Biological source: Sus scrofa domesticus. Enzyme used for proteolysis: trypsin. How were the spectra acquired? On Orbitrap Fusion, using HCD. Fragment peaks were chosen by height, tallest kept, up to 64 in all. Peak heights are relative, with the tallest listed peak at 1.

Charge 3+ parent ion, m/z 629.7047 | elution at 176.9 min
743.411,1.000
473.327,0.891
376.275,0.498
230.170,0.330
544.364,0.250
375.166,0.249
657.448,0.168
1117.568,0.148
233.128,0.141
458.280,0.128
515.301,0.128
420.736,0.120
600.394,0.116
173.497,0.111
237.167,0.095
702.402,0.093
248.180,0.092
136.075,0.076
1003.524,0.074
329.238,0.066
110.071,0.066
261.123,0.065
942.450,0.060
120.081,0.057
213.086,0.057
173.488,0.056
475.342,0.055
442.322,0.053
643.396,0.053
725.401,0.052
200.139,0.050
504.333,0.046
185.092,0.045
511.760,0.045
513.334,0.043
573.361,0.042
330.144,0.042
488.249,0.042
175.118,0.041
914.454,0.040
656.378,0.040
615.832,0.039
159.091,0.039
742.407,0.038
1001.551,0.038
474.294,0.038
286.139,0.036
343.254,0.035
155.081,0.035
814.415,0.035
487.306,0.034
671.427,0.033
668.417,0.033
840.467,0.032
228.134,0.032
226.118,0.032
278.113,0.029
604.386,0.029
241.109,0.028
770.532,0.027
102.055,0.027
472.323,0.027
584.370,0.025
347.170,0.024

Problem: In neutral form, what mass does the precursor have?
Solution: 1886.092 Da = 3 × (m/z − 1.00728).

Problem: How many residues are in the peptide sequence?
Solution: Its length is 12 residues.

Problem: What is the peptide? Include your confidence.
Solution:
#1 [TMT6plex]-K[Succinyl]GLDPYNILAPK[TMT6plex], probability 90%

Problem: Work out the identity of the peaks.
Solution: 136.075 immonium Y, 185.092 int DP-CO, 200.139 int NI-CO, 213.086 int DP, 228.134 int NI, 230.170 whole tag, 233.128 int PY-CO, 237.167 y2^2, 261.123 int PY, 278.113 int YN, 286.139 int GLD, 375.166 int PYN, 376.275 y1, 420.736 b5^2, 458.280 b1, 473.327 y2, 487.306 a2, 488.249 int PYNI, 515.301 b2, 544.364 y3, 600.394 a3, 615.832 b8^2, 657.448 y4, 725.401 b4-H2O, 743.411 b4, 770.532 y5, 840.467 b5, 1003.524 b6, 1117.568 b7

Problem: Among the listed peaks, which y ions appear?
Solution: y1, y2, y3, y4 and y5.

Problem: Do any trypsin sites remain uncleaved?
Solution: None were missed.

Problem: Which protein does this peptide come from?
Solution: Cytochrome c oxidase subunit 5B, mitochondrial (COX5B, Q5S3G4), residues 57 to 68.